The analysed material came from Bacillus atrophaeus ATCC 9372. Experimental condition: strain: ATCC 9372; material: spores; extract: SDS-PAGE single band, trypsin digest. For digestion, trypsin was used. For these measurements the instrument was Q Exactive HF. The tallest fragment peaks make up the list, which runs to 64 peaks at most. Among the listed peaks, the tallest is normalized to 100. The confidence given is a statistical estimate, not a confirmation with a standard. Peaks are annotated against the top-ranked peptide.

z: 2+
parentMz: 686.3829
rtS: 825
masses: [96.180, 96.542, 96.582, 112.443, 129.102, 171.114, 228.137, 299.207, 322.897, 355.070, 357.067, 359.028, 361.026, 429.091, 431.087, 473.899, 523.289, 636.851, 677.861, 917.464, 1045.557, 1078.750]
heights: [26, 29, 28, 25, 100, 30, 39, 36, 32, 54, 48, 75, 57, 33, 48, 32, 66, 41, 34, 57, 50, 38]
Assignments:
y8 917.46
y9 1045.56
y9 2+ 523.29
y12 2+ 636.85
b2 171.11
b3 228.14
y1-H2O 129.10
p-NH3 2+ 677.86
Leading candidate: VAGVKDANKENVK
Reliability: 0.90
PTMs: none | Molecular formula: C58H102N18O20 | Calculated mass: 1370.7518 Da | Intensity explained: 43% | Backbone bonds with an ion: 5 of 12 | From protein: Cytochrome c oxidase subunit 2 (BATR1942_05220, A0ABM5LVZ4) | Position in protein: 302-314 | Taxon: Bacillus atrophaeus | Stretches of unproven order: D6-K13